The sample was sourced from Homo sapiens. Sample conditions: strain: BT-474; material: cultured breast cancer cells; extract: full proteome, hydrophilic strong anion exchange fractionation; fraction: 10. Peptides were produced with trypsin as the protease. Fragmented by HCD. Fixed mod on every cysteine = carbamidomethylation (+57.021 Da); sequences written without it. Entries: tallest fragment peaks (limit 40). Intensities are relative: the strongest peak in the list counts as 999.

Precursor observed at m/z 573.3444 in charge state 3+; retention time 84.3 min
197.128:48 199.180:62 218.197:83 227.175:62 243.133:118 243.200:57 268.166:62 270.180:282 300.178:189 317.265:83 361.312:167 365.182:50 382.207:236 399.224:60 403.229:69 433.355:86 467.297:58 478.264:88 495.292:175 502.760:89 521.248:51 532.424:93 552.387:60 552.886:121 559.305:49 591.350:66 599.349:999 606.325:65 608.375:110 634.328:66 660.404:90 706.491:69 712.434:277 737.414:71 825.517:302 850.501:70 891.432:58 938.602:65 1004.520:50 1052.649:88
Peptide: (+43.01)-ILEPGLNILIPVLDR [0.99]
Mods: carbamylation on the N-terminus; Calculated mass: 1717.0138 Da; Matched intensity: 68%; Backbone bonds with an ion: 8 of 14; Protein match: Stomatin-like protein 2, mitochondrial (STOML2, Q9UJZ1); Species: Homo sapiens; Precursor neutral mass: 1717.011 Da; Order not shown by the fragments: I1-L2, P4-L6, P11-V12, L13-R15
Ions assigned:
197.128  PV internal
199.180  IL-CO internal
227.175  IL internal
243.133  LE internal
268.166  PGL internal
270.180  b2
300.178  y5(2+)
382.207  PGLN internal
399.224  b3
403.229  y3
478.264  b4-H2O
495.292  PGLNI internal
599.349  y5
608.375  PGLNIL internal
660.404  y12(2+)
712.434  y6
825.517  y7
938.602  y8
1052.649  y9